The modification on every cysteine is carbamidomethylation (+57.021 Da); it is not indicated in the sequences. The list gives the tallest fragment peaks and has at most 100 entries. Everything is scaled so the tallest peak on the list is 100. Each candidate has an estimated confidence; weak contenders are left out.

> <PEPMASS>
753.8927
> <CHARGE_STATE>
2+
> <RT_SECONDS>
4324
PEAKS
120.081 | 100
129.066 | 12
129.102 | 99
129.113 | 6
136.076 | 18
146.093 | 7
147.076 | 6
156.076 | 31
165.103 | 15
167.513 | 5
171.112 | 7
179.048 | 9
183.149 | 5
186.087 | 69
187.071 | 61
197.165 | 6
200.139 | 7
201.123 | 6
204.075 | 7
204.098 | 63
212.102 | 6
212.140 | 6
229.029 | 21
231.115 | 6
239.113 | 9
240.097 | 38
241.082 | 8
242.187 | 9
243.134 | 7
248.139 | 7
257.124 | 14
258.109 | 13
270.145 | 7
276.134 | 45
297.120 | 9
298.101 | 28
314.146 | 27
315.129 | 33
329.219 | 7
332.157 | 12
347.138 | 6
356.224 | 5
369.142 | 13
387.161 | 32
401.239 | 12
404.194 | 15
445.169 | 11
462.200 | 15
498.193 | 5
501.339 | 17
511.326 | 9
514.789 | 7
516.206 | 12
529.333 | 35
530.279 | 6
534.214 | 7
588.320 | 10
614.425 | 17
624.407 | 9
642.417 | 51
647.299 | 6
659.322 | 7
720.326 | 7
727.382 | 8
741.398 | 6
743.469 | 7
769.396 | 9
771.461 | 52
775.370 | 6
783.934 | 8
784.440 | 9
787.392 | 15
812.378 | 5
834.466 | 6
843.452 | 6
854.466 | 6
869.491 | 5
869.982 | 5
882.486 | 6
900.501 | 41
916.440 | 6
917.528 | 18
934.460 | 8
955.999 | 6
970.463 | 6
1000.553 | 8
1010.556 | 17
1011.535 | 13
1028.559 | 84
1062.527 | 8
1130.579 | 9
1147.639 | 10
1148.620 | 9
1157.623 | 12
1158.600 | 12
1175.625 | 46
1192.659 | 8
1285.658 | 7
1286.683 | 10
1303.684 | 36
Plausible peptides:
  KISSLLEEQFQQG, probability 0.99
Calculated monoisotopic mass: 1505.7726 Da | Precursor error: -1.1 ppm | Bond coverage: 9 of 12 | Protein: Small ribosomal subunit protein eS8 (RPS8, P62241) | Residues: 157-169 | Neutral mass: 1505.771 Da
Peak identities: y(2) (204.10); y(3) (332.16); b(2) (242.19); b(3) (329.22); b(5) (529.33); b(6) (642.42); b(7) (771.46); b(8) (900.50); b(9) (1028.56); b(9)^2 (514.79); b(10) (1175.63); b(10)^2 (588.32); b(11) (1303.68); y(2)-H2O (186.09); y(2)-NH3 (187.07); y(3)-H2O (314.15); y(3)-NH3 (315.13); y(4)-NH3 (462.20); b(5)-H2O (511.33); b(6)-H2O (624.41); b(8)-H2O (882.49); b(9)-H2O (1010.56); b(9)-NH3 (1011.54); b(10)-H2O (1157.62); b(10)-NH3 (1158.60); b(11)-H2O (1285.66); a(5) (501.34); a(6) (614.43); a(7) (743.47); a(10) (1147.64); internal IS (201.12); internal EQ-H2O (240.10); internal LE (243.13); internal QF-CO (248.14); internal QQ (257.12); internal EQ (258.11); internal QF (276.13); internal ISSL (401.24); internal QFQ (404.19); immonium F (120.08)

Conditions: This one is from Homo sapiens. The sample: material: frontal cortex; clinical group: Alzheimer's disease. Digestion of the proteins employed Lys-N. Instrument used: Orbitrap Eclipse. Fragmentation used: HCD.